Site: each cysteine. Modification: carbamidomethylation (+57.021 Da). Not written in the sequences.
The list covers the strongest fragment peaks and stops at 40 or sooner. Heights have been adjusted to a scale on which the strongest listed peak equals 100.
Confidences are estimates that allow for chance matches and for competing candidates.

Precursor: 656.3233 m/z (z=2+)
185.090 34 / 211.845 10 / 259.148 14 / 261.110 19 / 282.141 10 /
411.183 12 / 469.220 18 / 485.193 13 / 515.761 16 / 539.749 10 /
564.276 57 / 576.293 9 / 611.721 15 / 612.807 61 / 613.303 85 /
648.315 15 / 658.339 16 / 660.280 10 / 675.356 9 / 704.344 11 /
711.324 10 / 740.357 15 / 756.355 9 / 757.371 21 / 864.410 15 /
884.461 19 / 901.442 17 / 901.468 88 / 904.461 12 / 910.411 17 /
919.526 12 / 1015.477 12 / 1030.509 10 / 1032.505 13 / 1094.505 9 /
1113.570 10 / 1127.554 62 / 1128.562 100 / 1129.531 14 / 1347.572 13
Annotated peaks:
| m/z | ion |
|---|---|
| 675.356 | y6 |
| 901.468 | y8 |
| 1030.509 | y9 |
| 515.761 | y9^2+ |
| 1127.554 | y10 |
| 564.276 | y10^2+ |
| 612.807 | y11^2+ |
| 185.090 | b2 |
| 282.141 | b3 |
| 411.183 | b4 |
| 1094.505 | b10 |
| 658.339 | y6-17 |
| 613.303 | y11^2+ isotope |
Possible peptides:
1. SPPEPEKEEAAK, probability 99%
Error: -2.6 ppm
Share of listed intensity explained: 51%
Protein match: Cell cycle and apoptosis regulator protein 2 (CCAR2, Q8N163)
Residues: 569-580
Species: Homo sapiens
Peptide ends: one end was not made by the enzyme

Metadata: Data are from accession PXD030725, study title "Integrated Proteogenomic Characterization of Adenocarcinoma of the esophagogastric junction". Sample: Homo sapiens. Conditions of this sample: material: esophagogastric junction tissue. Proteolytic enzyme: trypsin. The peptides were measured on autoflex.